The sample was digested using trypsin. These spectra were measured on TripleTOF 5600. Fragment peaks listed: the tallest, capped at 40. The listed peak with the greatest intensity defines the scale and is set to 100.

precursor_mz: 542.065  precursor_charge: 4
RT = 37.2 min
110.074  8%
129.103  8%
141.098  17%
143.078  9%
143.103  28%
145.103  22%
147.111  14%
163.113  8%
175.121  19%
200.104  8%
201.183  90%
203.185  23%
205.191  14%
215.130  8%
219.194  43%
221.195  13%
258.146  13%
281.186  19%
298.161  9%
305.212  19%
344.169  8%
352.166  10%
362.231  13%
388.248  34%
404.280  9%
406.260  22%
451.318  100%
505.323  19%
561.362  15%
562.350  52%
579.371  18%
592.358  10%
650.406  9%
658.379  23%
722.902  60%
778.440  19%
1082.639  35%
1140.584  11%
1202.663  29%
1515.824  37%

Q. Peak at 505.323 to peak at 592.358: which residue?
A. The gap comes to 87.035. The residue that fits is serine (S), residue mass 87.032.

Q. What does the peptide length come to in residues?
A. It has 14 residues.

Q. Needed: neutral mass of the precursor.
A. 2164.231 Da, the result of (m/z minus 1.00728) times 4.

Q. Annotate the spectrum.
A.
m/z 451.318: y1
m/z 579.371: y2
m/z 650.406: y3
m/z 406.260: b1
m/z 505.323: b2
m/z 592.358: b3
m/z 1202.663: b8
m/z 658.379: b9^2
m/z 722.902: b10^2
m/z 1515.824: b11
m/z 561.362: y2-H2O
m/z 562.350: y2-NH3
m/z 778.440: y11-H2O^2
m/z 200.104: int AQ
m/z 305.212: cleaved tag

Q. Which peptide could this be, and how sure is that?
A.
#1 (+304.21)-TVSPDRLELEAAQK(+304.21) (confidence 0.99)

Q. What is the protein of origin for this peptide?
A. Importin subunit beta-1 (KPNB1, Q14974), residues 10 to 23.

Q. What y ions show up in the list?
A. y1, y2 and y3.

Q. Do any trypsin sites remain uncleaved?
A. Number missed: 1, directly after R6.